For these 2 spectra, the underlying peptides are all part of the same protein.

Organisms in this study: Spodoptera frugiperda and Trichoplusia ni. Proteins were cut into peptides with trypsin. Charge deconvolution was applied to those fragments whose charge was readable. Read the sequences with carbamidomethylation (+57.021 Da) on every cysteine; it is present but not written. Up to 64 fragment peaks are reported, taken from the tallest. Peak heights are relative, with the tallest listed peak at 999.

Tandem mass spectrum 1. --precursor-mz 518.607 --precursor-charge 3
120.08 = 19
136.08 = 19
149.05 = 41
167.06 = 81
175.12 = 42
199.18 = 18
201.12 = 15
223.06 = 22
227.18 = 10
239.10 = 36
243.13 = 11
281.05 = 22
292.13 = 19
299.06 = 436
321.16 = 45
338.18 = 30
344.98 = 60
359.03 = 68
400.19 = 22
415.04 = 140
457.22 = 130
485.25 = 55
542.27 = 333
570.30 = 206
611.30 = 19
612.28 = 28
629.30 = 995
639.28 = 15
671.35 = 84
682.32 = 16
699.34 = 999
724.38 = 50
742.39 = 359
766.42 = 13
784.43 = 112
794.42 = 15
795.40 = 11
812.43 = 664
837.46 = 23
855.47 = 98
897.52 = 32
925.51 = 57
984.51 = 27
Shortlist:
- RNEGLELLSGFYR: 99%
Peak identities: 699.34 b6, 629.30 y5, 812.43 b7, 742.39 y6, 542.27 y4, 570.30 b5, 457.22 b4, 784.43 a7, 855.47 y7, 671.35 a6, 925.51 b8, 485.25 y3, 724.38 y6-H2O, 321.16 y2-NH3, 175.12 y1, 897.52 a8, 338.18 y2, 612.28 y5-NH3, 984.51 y8, 837.46 y7-H2O, 400.19 b3, 136.08 imm(Y), 120.08 imm(F), 611.30 y5-H2O, 292.13 int. SGF, 199.18 int. LL-CO, 682.32 b6-NH3, 794.42 b7-H2O, 201.12 int. LS, 243.13 y3^2, 795.40 b7-NH3, 227.18 int. LL

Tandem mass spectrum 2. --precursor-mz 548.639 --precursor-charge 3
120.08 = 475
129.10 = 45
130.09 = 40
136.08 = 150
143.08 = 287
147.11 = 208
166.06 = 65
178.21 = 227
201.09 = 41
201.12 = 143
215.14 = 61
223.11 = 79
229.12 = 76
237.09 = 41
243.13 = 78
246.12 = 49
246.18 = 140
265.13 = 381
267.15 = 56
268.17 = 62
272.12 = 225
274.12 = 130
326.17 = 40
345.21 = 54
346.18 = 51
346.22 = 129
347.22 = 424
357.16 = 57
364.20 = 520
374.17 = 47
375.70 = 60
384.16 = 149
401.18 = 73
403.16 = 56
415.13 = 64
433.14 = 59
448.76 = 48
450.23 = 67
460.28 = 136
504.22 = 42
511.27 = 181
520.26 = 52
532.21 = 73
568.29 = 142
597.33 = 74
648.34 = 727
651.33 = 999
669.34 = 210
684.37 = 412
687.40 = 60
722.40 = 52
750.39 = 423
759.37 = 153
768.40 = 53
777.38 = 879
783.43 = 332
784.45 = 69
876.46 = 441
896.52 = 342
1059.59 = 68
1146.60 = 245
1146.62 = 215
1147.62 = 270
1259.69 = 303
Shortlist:
- AAELLSYLVSHEAIK: 99%
Peak identities: 648.34 b12-H2O^2, 684.37 y6, 896.52 y8, 783.43 y7, 1259.69 y11, 143.08 b2, 1147.62 y10 M+1, 272.12 b3, 1146.62 y10, 147.11 y1, 136.08 imm(Y), 460.28 y4, 597.33 y5, 1059.59 y9, 448.76 y8^2, 129.10 y1-H2O, 130.09 y1-NH3

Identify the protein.
Myb-binding protein 1A-like protein (LOC113502868, A0A7E5WJ99, Trichoplusia ni).

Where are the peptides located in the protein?
AAELLSYLVSHEAIK (444-458), RNEGLELLSGFYR (987-999).

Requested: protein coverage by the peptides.
covered=28; length=1131 residues; coverage=2%